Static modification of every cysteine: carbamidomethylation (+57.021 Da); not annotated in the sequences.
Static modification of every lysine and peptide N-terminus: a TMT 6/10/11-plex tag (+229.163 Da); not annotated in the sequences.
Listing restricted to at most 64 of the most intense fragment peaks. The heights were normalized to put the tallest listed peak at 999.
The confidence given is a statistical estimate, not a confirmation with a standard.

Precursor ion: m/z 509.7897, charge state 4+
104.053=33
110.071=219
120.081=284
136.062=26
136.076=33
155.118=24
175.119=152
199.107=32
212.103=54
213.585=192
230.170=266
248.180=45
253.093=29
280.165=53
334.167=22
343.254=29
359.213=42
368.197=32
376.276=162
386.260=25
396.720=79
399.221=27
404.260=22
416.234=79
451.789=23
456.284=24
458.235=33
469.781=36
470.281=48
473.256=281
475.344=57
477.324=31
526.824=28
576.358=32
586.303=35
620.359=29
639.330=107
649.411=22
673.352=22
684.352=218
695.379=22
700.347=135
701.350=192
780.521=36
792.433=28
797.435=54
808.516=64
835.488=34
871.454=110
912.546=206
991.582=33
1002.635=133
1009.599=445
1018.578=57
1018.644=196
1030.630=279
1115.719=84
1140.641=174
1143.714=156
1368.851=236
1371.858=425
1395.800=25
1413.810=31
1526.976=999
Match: ENPNLVMPPKPADR (almost certain)
Modifications: only the fixed ones | Chemical formula: C84[13C]8H152N22[15N]2O25S | Monoisotopic mass: 2035.1290 Da | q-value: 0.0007 | Measured neutral mass: 2035.130 Da | Order not fixed by the main ion series: P3-N4, P9-K10, P11-D13
Ions assigned:
104.053=33 imm M
110.071=219 unknown
120.081=284 unknown
136.062=26 unknown
136.076=33 unknown
155.118=24 unknown
175.119=152 y(1)
199.107=32 unknown
212.103=54 unknown
213.585=192 unknown
230.170=266 tag ion
248.180=45 unknown
253.093=29 unknown
280.165=53 unknown
334.167=22 unknown
343.254=29 unknown
359.213=42 b(1)
368.197=32 unknown
376.276=162 unknown
386.260=25 unknown
396.720=79 unknown
399.221=27 unknown
404.260=22 unknown
416.234=79 unknown
451.789=23 unknown
456.284=24 unknown
458.235=33 y(4)
469.781=36 unknown
470.281=48 unknown
473.256=281 b(2)
475.344=57 unknown
477.324=31 unknown
526.824=28 unknown
576.358=32 unknown
586.303=35 unknown
620.359=29 y(9) 2+
639.330=107 unknown
649.411=22 unknown
673.352=22 unknown
684.352=218 b(4)
695.379=22 unknown
700.347=135 unknown
701.350=192 unknown
780.521=36 unknown
792.433=28 unknown
797.435=54 b(5)
808.516=64 unknown
835.488=34 PPKPAD internal
871.454=110 unknown
912.546=206 y(6)
991.582=33 y(7)-H2O
1002.635=133 unknown
1009.599=445 y(7)
1018.578=57 precursor 2+
1018.644=196 unknown
1030.630=279 unknown
1115.719=84 unknown
1140.641=174 y(8)
1143.714=156 unknown
1368.851=236 unknown
1371.858=425 unknown
1395.800=25 unknown
1413.810=31 unknown
1526.976=999 unknown

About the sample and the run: Material from Homo sapiens was analysed. Conditions of this sample: material: esophageal biopsy; multiplexed: Barrett's esophagus, paired adjacent normal and non-Barrett's control biopsies. Proteins were digested with trypsin. Instrument of acquisition: Q Exactive HF-X. Where isotope peaks gave a fragment's charge, it was converted to its singly charged m/z.